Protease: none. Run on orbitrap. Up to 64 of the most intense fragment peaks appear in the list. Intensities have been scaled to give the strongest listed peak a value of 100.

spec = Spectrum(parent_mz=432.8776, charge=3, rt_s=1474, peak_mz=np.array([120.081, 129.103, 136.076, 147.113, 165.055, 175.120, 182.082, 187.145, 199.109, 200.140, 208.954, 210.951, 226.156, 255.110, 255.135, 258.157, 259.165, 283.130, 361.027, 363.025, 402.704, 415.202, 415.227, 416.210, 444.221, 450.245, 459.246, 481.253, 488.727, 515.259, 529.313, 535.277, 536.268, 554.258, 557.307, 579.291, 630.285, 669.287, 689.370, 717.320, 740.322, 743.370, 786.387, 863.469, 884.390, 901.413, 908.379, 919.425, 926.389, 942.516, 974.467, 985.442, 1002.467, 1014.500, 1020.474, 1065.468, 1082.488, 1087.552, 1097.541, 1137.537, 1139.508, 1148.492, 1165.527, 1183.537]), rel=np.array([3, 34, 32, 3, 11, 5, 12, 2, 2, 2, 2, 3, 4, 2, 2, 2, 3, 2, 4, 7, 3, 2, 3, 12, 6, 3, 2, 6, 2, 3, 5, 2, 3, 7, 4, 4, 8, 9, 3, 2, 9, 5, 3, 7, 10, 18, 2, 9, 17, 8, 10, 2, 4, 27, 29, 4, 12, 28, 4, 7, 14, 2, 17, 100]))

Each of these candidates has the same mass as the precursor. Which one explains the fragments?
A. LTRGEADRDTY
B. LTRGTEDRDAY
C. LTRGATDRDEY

Candidate A. Ion matches (b and y): 12 for A, 5 for B and 4 for C.

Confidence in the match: very high, 99%
Fragment assignments: 182.082 is y1; 283.130 is y2; 554.258 is y4; 669.287 is y5; 740.322 is y6; 926.389 is y8; 1082.488 is y9; 1183.537 is y10; 557.307 is b5; 743.370 is b7; 450.245 is b8++; 1014.500 is b9; 908.379 is y8-H2O; 1065.468 is y9-NH3; 1165.527 is y10-H2O; 1097.541 is b10-H2O; 187.145 is a2; 529.313 is a5; 258.157 is TR internal; 444.221 is TRGE internal; 136.076 is Imm-Y